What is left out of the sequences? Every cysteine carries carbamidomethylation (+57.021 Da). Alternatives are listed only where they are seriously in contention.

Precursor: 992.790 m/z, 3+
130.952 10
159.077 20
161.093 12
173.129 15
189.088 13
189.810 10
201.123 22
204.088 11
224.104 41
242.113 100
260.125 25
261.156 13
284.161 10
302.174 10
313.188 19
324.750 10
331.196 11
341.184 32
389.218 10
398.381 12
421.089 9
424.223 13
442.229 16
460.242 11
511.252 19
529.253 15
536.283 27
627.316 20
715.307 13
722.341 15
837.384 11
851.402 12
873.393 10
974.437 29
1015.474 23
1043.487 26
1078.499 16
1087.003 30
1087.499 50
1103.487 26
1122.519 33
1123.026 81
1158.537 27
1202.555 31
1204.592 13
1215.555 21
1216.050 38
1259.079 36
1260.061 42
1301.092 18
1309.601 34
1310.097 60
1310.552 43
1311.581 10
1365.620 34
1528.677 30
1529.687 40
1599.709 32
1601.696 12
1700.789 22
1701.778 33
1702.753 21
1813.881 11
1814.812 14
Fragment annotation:
m/z 242.113: b3-H2O
m/z 1123.026: y21++ M+1
m/z 1310.097: y25++ M+1
m/z 1087.499: y20++ M+1
m/z 1529.687: y12 M+1
m/z 1216.050: y23++ M+1
m/z 1259.079: y24++
m/z 1365.620: y11
m/z 1309.601: y25++
m/z 1122.519: y21++
m/z 1701.778: y14 M+1
m/z 1599.709: y13
m/z 341.184: b4-H2O
m/z 1202.555: y10
m/z 1528.677: y12
m/z 1087.003: y20++
m/z 974.437: y8
m/z 536.283: y4
m/z 1103.487: y9
m/z 1043.487: y19++
m/z 260.125: b3
m/z 1700.789: y14
m/z 201.123: internal-TV
m/z 1215.555: y23++
m/z 159.077: b2
m/z 1301.092: y25-NH3++
m/z 442.229: b5-H2O
m/z 1078.499: y20-NH3++
m/z 722.341: y6
m/z 173.129: internal-TV-CO
m/z 529.253: b6-H2O
m/z 189.088: internal-ST
m/z 261.156: y2
m/z 161.093: internal-ST-CO
m/z 1813.881: y15
m/z 460.242: b5
m/z 837.384: y7
m/z 389.218: y3
m/z 302.174: internal-TVT
m/z 873.393: b10-H2O
m/z 284.161: internal-TVT-H2O
Peptide: ASTVTSN[+0.9840]AASGGSALTAYYVEHDADFQNK
Est. probability: 80%
Neutral mass: 2975.348 Da

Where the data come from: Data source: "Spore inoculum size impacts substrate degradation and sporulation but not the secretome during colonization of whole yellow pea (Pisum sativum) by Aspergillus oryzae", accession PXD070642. The study's record names Lathyrus oleraceus and Aspergillus oryzae RIB40. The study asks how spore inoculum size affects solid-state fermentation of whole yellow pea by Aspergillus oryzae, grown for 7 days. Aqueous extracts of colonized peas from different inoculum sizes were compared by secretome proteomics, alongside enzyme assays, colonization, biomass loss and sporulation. Aqueous extracts of colonized peas; SDC lysis, TCEP/CAA reduction-alkylation, Lys-C/trypsin digestion, C18 cleanup; nanoLC C18 85 min gradient, Orbitrap Exploris 480 DDA HCD, technical triplicates. Sample details: material: aqueous extract of colonized pea; time: 7 days; medium: whole yellow pea (solid-state fermentation). Proteins were digested with trypsin. Instrument used: Orbitrap Exploris 480.